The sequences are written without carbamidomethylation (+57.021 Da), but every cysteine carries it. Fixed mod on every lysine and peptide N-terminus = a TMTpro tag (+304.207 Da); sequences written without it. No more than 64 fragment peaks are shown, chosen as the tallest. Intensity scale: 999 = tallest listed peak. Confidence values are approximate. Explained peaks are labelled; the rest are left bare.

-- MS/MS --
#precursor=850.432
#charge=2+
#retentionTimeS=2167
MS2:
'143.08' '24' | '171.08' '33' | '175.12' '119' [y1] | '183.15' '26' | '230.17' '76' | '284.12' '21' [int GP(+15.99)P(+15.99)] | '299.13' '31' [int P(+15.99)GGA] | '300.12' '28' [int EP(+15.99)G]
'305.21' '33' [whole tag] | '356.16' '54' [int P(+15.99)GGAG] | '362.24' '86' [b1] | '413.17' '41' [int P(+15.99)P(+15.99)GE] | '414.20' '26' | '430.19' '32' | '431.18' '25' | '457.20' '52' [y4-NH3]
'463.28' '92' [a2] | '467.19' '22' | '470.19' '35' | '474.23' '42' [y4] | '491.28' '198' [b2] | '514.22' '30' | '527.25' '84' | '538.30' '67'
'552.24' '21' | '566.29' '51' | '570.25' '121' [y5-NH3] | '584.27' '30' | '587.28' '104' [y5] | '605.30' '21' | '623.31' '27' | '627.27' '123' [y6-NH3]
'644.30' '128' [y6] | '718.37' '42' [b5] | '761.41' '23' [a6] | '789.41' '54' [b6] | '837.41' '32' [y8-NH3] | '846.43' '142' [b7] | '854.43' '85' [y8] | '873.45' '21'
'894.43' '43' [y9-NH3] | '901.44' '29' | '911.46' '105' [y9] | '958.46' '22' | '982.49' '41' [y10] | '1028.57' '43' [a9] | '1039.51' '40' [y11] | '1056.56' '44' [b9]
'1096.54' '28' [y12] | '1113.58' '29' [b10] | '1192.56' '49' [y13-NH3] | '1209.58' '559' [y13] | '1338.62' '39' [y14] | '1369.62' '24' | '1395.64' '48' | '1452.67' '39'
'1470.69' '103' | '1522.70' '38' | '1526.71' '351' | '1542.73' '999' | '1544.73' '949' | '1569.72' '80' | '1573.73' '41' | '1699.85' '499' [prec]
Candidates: {"GEP(+15.99)GGAGPIGP(+15.99)P(+15.99)GER": "75%", "something else": "25%"}

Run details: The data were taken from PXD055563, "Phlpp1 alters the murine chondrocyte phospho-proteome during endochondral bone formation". Taxonomy: Mus musculus. Experimental condition: material: chondrocytes; extract: total protein (unenriched); fraction: 12. Protein digestion was performed with trypsin. Acquisition instrument: Orbitrap Fusion Lumos.